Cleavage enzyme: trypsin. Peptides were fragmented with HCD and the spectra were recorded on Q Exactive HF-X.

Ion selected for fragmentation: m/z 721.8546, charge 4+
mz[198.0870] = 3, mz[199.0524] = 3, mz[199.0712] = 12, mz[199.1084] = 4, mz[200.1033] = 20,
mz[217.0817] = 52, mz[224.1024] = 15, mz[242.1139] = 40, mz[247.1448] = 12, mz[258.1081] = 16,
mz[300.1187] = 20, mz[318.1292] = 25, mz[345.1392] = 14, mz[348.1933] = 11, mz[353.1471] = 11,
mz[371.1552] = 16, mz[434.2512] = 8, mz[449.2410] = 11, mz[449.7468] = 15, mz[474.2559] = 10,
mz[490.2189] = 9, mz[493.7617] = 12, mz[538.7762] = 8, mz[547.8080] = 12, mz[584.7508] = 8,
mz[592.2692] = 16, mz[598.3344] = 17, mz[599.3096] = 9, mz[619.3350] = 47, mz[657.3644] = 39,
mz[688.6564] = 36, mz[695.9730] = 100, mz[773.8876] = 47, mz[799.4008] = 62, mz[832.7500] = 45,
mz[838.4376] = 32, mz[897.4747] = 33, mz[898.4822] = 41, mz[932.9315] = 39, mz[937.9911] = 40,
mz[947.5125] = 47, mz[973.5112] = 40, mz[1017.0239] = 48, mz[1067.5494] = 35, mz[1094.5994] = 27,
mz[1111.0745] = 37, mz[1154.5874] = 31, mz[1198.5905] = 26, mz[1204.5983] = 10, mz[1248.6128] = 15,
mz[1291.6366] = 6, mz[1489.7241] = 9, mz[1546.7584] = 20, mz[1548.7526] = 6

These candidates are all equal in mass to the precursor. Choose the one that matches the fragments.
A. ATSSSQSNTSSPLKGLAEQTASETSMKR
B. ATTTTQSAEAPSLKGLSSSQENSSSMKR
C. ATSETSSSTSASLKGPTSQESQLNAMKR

It's C: ATSETSSSTSASLKGPTSQESQLNAMKR. The b and y ion matches total 3 for A, 1 for B and 19 for C.

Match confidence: 99%
Interpreted peaks: 434.25 y3 | 619.34 y5 | 947.51 y8 | 474.26 y8^2+ | 538.78 y9^2+ | 1204.60 y10 | 1291.64 y11 | 1489.72 y13 | 1546.76 y14 | 773.89 y14^2+ | 937.99 y17^2+ | 973.51 y18^2+ | 1017.02 y19^2+ | 1067.55 y20^2+ | 1111.07 y21^2+ | 1154.59 y22^2+ | 1248.61 y24^2+ | 832.75 y24^3+ | 490.22 b5 | 242.11 b3-H2O | 371.16 b4-H2O | 199.07 int. SE-H2O | 199.11 int. PT | 217.08 int. SE | 258.11 int. QE | 300.12 int. TSE-H2O | 318.13 int. TSE | 345.14 int. SQE